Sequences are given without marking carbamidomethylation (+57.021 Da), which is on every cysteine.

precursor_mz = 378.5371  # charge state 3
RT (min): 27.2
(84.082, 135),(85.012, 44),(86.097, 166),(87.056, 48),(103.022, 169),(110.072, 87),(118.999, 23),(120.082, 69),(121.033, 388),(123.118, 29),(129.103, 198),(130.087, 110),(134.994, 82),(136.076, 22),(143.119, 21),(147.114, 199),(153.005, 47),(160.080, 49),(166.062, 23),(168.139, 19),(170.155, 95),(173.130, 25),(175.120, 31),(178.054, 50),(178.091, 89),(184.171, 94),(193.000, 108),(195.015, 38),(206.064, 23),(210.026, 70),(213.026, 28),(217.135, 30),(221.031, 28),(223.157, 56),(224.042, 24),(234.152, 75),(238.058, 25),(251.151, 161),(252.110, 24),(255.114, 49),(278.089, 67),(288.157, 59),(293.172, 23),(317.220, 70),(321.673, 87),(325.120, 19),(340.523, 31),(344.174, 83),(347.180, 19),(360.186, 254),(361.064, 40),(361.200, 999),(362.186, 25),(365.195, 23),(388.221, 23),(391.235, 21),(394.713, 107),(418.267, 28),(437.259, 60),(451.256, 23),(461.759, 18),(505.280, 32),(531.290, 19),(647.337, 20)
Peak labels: 147.114 = y1, 317.220 = y3, 418.267 = y4, 647.337 = y6, 388.221 = y7²⁺, 461.759 = y8²⁺, 340.523 = y9³⁺, 129.103 = y1-H2O, 130.087 = y1-NH3, 87.056 = a1, 84.082 = imm K-NH3, 86.097 = imm L/I, 120.082 = imm F
Proposed peptide: NPFKNDTGIK - 0.90
Modifications: none
Monoisotopic mass: 1132.5877 Da
Backbone bonds with an ion: 7 of 9
From protein: ADP/ATP translocase (Esi_0211_0009, D7FR66)
Protein positions: 203-212
Neutral mass: 1132.589 Da

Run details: The sample under study is from Ectocarpus siliculosus. Sample details: strain: Ec32; material: histones from isolated nuclei; extract: acid-extracted histones, SDS-PAGE gel band, protease digest. For digestion, trypsin was used. Instrument = Q Exactive HF-X; fragmentation = HCD.